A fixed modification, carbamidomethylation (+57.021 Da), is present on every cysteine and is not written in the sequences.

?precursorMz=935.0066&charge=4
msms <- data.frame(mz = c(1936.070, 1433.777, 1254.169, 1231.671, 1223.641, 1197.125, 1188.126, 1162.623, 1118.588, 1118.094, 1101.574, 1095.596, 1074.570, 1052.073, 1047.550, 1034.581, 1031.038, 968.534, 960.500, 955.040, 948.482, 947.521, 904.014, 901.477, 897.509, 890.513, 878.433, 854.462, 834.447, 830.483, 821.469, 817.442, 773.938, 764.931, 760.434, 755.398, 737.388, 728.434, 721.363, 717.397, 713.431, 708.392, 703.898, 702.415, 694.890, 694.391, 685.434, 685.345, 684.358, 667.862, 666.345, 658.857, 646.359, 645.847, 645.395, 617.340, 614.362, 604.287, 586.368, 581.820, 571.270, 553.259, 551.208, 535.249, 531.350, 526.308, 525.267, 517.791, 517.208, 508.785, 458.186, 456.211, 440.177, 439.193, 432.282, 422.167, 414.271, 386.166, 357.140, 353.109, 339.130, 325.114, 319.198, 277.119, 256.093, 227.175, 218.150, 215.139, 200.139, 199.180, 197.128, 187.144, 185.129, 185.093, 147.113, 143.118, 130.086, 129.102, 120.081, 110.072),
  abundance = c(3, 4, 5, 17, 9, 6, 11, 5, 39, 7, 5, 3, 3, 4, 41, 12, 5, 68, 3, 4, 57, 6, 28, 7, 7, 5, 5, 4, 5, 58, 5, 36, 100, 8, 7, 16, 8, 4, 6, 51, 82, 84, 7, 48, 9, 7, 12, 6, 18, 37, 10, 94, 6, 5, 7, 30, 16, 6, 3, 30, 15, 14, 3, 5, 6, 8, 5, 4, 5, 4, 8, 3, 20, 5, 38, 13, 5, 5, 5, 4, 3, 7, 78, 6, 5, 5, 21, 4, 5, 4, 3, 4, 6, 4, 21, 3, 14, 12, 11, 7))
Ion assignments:
147.113: y_1
218.150: y_2
319.198: y_3
432.282: y_4
531.350: y_5
645.395: y_6
702.415: y_7
817.442: y_8
948.482: y_9
1047.550: y_10
1118.588: y_11
1231.671: y_12
901.477: y_18^2
614.362: b_6
713.431: b_7
897.509: b_9
1034.581: b_10
517.791: b_10^2
1162.623: b_11
581.820: b_11^2
617.340: b_12^2
667.862: b_13^2
1433.777: b_14
717.397: b_14^2
773.938: b_15^2
830.483: b_16^2
904.014: b_17^2
1936.070: b_18
968.534: b_18^2
1118.094: b_21^2
1197.125: b_23^2
129.102: y_1-H2O
130.086: y_1-NH3
200.139: y_2-H2O
414.271: y_4-H2O
508.785: b_10-H2O^2
658.857: b_13-H2O^2
708.392: b_14-H2O^2
764.931: b_15-H2O^2
821.469: b_16-H2O^2
1052.073: b_20-NH3^2
1188.126: b_23-H2O^2
586.368: a_6
685.434: a_7
185.093: int. PS
185.129: int. LA
187.144: int. IT-CO
197.128: int. VP
199.180: int. LL-CO
215.139: int. IT
227.175: int. LL
277.119: int. FE
357.140: int. PSN(deam)G
386.166: int. DGNV
458.186: int. PSN(deam)GT
571.270: int. PSN(deam)GTL
110.072: immonium H
120.081: immonium F
ID: RGITSVVPSHQATVLLFEPSN(deam)GTLLAVMDGNVITAK (prob. 98%)
Elemental formula: C165H274N44O52S
Calculated mass: 3735.9869 Da
Backbone bonds with an ion: 26 of 35
Species: Homo sapiens
Precursor neutral mass: 3735.997 Da
Residues whose order the peaks leave open: R1-V6, P8-S9, P19-N21, G22-T23

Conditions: The sample analysed here came from Homo sapiens. Spectra were acquired by HCD fragmentation.